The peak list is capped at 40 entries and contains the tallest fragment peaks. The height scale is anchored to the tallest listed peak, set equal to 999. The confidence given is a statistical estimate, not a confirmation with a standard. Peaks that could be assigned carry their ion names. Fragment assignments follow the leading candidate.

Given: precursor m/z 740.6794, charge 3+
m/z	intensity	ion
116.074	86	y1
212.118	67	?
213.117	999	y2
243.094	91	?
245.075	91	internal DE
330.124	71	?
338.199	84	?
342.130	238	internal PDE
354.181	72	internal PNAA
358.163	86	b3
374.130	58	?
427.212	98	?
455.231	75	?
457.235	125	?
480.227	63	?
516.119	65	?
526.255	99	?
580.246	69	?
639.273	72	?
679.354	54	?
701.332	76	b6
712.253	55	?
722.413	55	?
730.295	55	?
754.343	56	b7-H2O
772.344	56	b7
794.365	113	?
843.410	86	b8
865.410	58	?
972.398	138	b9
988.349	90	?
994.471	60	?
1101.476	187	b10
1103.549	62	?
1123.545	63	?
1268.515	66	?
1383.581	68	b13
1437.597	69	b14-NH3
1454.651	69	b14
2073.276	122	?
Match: IDEDEVAAEEPNAAVPDEIPP
Match probability: 0.90
Mods: none
Molecular formula: C95H146N22O39
Calculated monoisotopic mass: 2219.0118 Da
Error: +2.1 ppm
Share of listed intensity explained: 56%
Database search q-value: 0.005
Protein match: Heat shock protein HSP 90-beta (HSP90AB1, P08238)
Residues: 690-710
Organism: Homo sapiens

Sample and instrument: Organism(s): Homo sapiens. HLA-DQ affinity purification with SPVL3 antibody from cell pellets, acid elution, offline C18 RP-HPLC fractionation at pH 2 (2-min fractions), with iRT peptides added; nanoLC C18 gradient, TripleTOF 5600, positive mode IDA with CID. Conditions of this sample: run type: fraction series; strain: IHW09093; material: HLA-homozygous B lymphoblastoid cells; medium: RPMI with 15% fetal bovine serum and sodium pyruvate; extract: HLA-DQ-bound peptides (SPVL3 antibody affinity eluate); fraction: RP-HPLC fraction 21. The peptides under study were measured in the absence of a protease digestion step. Analysis was carried out on TripleTOF 5600.